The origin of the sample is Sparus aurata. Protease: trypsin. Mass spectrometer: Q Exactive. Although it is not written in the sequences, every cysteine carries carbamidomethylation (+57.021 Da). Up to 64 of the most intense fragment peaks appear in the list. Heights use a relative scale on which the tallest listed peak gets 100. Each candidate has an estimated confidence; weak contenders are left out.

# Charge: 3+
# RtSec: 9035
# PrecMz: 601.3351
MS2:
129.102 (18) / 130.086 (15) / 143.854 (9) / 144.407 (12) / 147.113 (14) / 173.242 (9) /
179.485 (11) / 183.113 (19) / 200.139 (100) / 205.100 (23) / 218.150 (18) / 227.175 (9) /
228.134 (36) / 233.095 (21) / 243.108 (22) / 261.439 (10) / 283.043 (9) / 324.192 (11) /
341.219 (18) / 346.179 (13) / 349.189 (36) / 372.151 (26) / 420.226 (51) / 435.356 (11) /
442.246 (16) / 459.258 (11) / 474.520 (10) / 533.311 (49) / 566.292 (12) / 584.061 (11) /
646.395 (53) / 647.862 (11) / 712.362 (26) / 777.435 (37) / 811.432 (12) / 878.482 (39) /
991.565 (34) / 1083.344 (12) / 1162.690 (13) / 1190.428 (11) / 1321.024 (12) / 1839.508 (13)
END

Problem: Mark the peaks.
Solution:
| m/z | ion |
|---|---|
| 147.113 | y1 |
| 218.150 | y2 |
| 349.189 | y3 |
| 420.226 | y4 |
| 533.311 | y5 |
| 646.395 | y6 |
| 777.435 | y7 |
| 878.482 | y8 |
| 991.565 | y9 |
| 228.134 | b2 |
| 341.219 | b3 |
| 712.362 | b6 |
| 811.432 | b7 |
| 129.102 | y1-18 |
| 130.086 | y1-17 |
| 324.192 | b3-17 |
| 566.292 | b5-17 |
| 200.139 | a2 |
| 205.100 | int TM-28 |
| 227.175 | int LI |
| 233.095 | int TM |
| 243.108 | int NQ |
| 346.179 | int LTM |
| 372.151 | int NQE |

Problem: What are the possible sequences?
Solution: NLINQEVLTMLLAMAK, probability 99%

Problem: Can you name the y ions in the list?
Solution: y1, y2, y3, y4, y5, y6, y7, y8 and y9.

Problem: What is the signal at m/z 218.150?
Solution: The peak at m/z 218.150 is y2: the last 2 residues (AK), charge 1+.

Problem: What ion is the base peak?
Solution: It is a2 at m/z 200.139: the first 2 residues (NL), charge 1+, minus CO.